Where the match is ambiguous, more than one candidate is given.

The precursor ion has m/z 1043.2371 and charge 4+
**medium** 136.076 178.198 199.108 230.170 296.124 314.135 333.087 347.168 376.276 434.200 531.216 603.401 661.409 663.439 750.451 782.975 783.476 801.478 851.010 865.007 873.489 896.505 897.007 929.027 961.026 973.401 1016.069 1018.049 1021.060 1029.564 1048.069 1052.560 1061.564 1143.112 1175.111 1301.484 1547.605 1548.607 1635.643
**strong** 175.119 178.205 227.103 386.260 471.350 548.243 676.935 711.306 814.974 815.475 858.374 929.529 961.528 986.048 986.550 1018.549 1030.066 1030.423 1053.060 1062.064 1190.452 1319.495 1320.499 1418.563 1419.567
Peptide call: IK[+229.1629]PTRPLGLFM[+15.9949]EYENSPESTSEVEC[+57.0215]GDFYNSGDR (firm)
Modified residues: a TMT 6/10/11-plex tag on K2, oxidation on M11 and carbamidomethylation on C25
Chemical formula: C177[13C]4H274N45[15N]O63S2
Mass error: -0.1 ppm
Matched intensity: 68%
Bonds covered: 21 of 33
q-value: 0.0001
Protein match: Acyl-coenzyme A synthetase ACSM1, mitochondrial (Acsm1, Q91VA0)
Position in protein: 416-449
Order not shown by the fragments: I1-K2, P3-L9, P17-S21, G32-D33
Interpreted peaks: imm(Y) at 136.076, y1 at 175.119, internal-PT at 199.108, internal-PE at 227.103, whole tag at 230.170, internal-SPE-H2O at 296.124, internal-SPE at 314.135, internal-C[+57.0215]GD at 333.087, y3 at 347.168, y4 at 434.200, b2 at 471.350, y5-NH3 at 531.216, y5 at 548.243, b9²⁺ at 603.401, b10²⁺ at 676.935, y6 at 711.306, b11²⁺ at 750.451, b12²⁺ at 814.974, b12²⁺ isotope at 815.475, y7 at 858.374, b13²⁺ at 896.505, b13²⁺ isotope at 897.007, b14²⁺ at 961.026, b14²⁺ isotope at 961.528, y8 at 973.401, b15²⁺ at 1018.049, y9 at 1030.423, b16-H2O²⁺ at 1052.560, b16-NH3²⁺ at 1053.060, b16²⁺ at 1061.564, b16²⁺ isotope at 1062.064, y10 at 1190.452, y11-H2O at 1301.484, y11 at 1319.495, y11 isotope at 1320.499, y12 at 1418.563, y12 isotope at 1419.567, y13 at 1547.605, y13 isotope at 1548.607

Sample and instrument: Sampled organism(s): Mus musculus. Recorded for this sample: run type: fraction series; material: liver; genotype: Hlcs floxed; time: 24 h fasted; tmt mix: eGFP-injected control and iCre-injected Hlcs liver knockout; fraction: 1. The proteins had been digested by trypsin. Fragmentation by HCD; spectra measured on Orbitrap Fusion Lumos.